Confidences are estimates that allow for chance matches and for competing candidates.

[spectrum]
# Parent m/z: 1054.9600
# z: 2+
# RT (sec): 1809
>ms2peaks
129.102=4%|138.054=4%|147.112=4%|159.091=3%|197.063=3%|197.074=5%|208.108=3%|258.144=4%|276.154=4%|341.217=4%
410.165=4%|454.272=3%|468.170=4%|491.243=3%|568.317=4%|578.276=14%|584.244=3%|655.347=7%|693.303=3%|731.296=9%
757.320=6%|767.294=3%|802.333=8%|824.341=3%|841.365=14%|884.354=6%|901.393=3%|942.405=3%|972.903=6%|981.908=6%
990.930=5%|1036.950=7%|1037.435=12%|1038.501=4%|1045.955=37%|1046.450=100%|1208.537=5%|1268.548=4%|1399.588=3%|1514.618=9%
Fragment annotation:
147.11,y1
276.15,y2
491.24,y4
578.28,y5
693.30,y6
824.34,y7
1208.54,y11
942.41,y17^2
990.93,y18^2
981.91,b18^2
129.10,y1-18
258.14,y2-18
208.11,b2-18
410.17,b4-18
468.17,b5-17
884.35,b8-17
1268.55,b12-17
1399.59,b13-17
1514.62,b14-17
757.32,b14-18^2
972.90,b18-18^2
1045.96,precursor-18^2
1046.45,precursor-17^2
Potential peptides: {"QPSDGMERPSSLMDSSQEK": "99%"}
PTMs: none; Calculated monoisotopic mass: 2107.9150 Da; Explained intensity: 72%; From protein: Regulation of nuclear pre-mRNA domain-containing protein 2 (RPRD2, Q5VT52); Protein positions: 802-820; Residues whose order the peaks leave open: S3-R8, P9-L12, S16-Q17

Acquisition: The sample is from Homo sapiens. Recorded for this sample: strain: HEK293; material: cells; extract: total proteome; method: SILAC labelling; fraction: 09. The proteins underwent trypsin digestion. Which fragmentation method? HCD.